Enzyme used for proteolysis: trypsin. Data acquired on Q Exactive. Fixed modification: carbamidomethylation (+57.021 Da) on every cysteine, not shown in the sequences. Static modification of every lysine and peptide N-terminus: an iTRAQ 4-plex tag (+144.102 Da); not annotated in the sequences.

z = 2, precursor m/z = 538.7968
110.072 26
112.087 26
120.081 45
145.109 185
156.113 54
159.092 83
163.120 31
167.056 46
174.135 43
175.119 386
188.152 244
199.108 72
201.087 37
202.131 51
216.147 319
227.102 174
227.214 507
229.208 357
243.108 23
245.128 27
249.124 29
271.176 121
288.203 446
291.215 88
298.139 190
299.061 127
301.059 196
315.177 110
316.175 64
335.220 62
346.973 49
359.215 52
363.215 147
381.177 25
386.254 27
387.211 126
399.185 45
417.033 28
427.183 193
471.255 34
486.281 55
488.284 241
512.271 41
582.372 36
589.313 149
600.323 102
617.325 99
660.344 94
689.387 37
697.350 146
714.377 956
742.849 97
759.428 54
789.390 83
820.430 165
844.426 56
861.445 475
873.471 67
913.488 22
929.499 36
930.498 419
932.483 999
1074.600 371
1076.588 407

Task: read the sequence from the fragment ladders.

The neutral mass calculated from the precursor m/z 538.7968 and charge 2+ is 1075.579 Da.

Start at 19.018 (water plus a proton) and follow the y series from the C-terminus:
y1 175.119: +156.101 = R
y2 288.203: +113.084 = L/I
y4 488.284: +200.081 = possibly A + E
y5 617.325: +129.041 = E
y6 714.377: +97.052 = P
y7 861.445: +147.068 = F
Remaining mass between the last y ion and MH+: 215.14 = A with the terminal +144.10

b ions read from the N-terminal end; the starting point is a proton (1.007):
b1 216.147: +215.140 = A with the terminal +144.10
b2 363.215: +147.068 = F
b4 589.313: +226.098 = possibly E + P
b5 660.344: +71.031 = A
b6 789.390: +129.046 = E
Taking water and the last b ion from MH+ leaves 269.19 = possibly L/I + R

Answer: the peptide is AFPEAELR, with calculated mass 1075.578 Da. The masses do not tell L from I, so that choice is not read from the ladders.

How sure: 0.99
Fragment assignments:
ion	m/z
immonium R-NH3	112.09
immonium F	120.08
intact tag	145.11
y1	175.12
a1	188.15
int. PE-CO	199.11
int. EA	201.09
b1	216.15
int. PE	227.10
int. FP	245.13
y2-NH3	271.18
y2	288.20
int. PEA	298.14
a2	335.22
b2	363.22
int. PEAE	427.18
y4-NH3	471.26
y4	488.28
b4	589.31
y5	617.33
b5	660.34
y6-NH3	697.35
y6	714.38
b6	789.39
y7-NH3	844.43
y7	861.45
p	1076.59